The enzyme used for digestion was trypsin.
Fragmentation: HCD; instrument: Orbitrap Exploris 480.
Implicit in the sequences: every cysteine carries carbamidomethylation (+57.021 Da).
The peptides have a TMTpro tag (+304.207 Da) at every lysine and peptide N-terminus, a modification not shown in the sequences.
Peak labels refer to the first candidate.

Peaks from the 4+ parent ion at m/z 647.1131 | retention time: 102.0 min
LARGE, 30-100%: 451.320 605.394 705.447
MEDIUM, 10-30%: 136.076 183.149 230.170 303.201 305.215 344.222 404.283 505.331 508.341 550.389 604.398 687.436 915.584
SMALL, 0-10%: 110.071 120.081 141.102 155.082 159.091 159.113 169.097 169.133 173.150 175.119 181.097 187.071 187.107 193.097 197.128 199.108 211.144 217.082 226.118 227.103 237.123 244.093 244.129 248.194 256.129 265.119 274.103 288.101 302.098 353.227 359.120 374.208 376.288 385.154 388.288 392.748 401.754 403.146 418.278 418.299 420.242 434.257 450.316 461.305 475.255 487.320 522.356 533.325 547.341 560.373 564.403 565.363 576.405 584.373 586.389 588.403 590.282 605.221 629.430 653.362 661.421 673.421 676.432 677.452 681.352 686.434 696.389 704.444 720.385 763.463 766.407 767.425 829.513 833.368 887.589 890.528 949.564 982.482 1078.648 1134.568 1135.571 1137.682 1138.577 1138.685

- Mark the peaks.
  {"451.320": "y1 +K", "508.341": "y2 +G", "605.394": "y3 +P", "303.201": "y3^2", "676.432": "y4 +A", "763.463": "y5 +S", "949.564": "y7 +SV", "404.283": "b1 +V", "505.331": "b2 +T", "604.398": "b3 +V", "705.447": "b4 +T", "915.584": "b6 +PI", "1078.648": "b7 +Y", "487.320": "b2-H2O", "586.389": "b3-H2O", "687.436": "b4-H2O", "376.288": "a1", "576.405": "a3", "677.452": "a4", "887.589": "a6", "141.102": "int. AP-CO", "155.082": "int. PG", "159.113": "int. VS-CO", "169.097": "int. AP", "181.097": "int. TP-H2O", "183.149": "int. PI-CO", "187.071": "int. GE", "187.107": "int. VS", "199.108": "int. TP", "211.144": "int. PI", "217.082": "int. TD", "226.118": "int. APG", "237.123": "int. YT-CO", "244.093": "int. GEG", "244.129": "int. GVS", "256.129": "int. SAP", "265.119": "int. YT", "274.103": "int. TDG", "302.098": "int. DGE", "359.120": "int. DGEG", "374.208": "int. PIY", "403.146": "int. TDGE", "475.255": "int. TPIY", "590.282": "int. PIYTD", "136.076": "immonium Y", "305.215": "intact tag"}

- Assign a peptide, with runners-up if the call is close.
  VTVTPIYTDGEGVSVSAPGK
Probability correct: 99%

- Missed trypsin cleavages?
  The peptide contains none.

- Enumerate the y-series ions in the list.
  y1, y2, y3, y4, y5 and y7.

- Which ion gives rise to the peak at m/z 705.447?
  The peak at m/z 705.447 is b4: the first 4 residues (VTVT), charge 1+.

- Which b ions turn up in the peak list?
  b1, b2, b3, b4, b6 and b7.